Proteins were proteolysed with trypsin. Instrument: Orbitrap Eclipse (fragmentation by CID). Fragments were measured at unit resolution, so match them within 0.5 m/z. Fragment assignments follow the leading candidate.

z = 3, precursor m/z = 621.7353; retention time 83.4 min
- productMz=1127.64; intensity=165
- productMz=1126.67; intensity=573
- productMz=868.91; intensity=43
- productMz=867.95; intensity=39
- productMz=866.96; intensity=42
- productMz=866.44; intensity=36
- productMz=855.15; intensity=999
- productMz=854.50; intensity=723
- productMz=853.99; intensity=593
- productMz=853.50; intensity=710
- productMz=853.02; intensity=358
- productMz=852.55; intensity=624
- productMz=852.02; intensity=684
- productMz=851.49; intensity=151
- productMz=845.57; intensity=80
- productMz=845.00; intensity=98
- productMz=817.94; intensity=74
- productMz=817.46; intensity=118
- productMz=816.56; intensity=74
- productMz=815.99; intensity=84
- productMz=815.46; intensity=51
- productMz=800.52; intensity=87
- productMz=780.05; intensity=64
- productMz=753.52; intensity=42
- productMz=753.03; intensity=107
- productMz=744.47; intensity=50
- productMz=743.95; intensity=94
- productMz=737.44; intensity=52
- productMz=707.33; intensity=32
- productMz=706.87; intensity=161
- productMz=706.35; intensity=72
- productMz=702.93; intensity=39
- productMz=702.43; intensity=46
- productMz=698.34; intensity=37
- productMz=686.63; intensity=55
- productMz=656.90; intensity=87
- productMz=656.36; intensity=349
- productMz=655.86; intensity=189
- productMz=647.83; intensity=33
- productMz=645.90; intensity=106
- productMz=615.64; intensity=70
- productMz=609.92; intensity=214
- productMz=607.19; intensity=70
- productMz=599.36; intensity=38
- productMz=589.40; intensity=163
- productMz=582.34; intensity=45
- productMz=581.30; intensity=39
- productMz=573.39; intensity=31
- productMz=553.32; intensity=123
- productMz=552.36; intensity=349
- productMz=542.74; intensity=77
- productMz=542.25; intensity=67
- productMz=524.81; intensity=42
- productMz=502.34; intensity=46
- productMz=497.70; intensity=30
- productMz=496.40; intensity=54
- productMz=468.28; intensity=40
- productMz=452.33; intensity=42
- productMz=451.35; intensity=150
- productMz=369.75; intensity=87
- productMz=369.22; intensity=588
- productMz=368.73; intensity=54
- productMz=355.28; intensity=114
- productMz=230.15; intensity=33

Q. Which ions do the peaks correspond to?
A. 573.39 y5, 686.63 y6, 815.46 y7, 1126.67 y10, 737.44 b1, 369.22 b1++, 468.28 b3++, 524.81 b4++, 589.40 b5++, 645.90 b6++, 702.43 b7++, 753.03 b8++, 845.00 b10++, 816.56 b2-H2O, 817.46 b2-NH3, 743.95 b8-H2O++, 800.52 b9-H2O++, 1127.64 y10 13C

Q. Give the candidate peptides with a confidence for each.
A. [TMTpro]-K[TMTpro]PTLELLTLAR [0.99]

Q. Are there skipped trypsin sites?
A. None were missed.

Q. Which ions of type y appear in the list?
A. y5, y6, y7 and y10.

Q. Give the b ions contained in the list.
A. b1, b3, b4, b5, b6, b7, b8 and b10.

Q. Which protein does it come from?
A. Electron transfer flavoprotein subunit alpha/FixB family protein (J4032_15520, A0ABY3WN45), residues 17 to 27 (not unique: other genes encoding it, 2).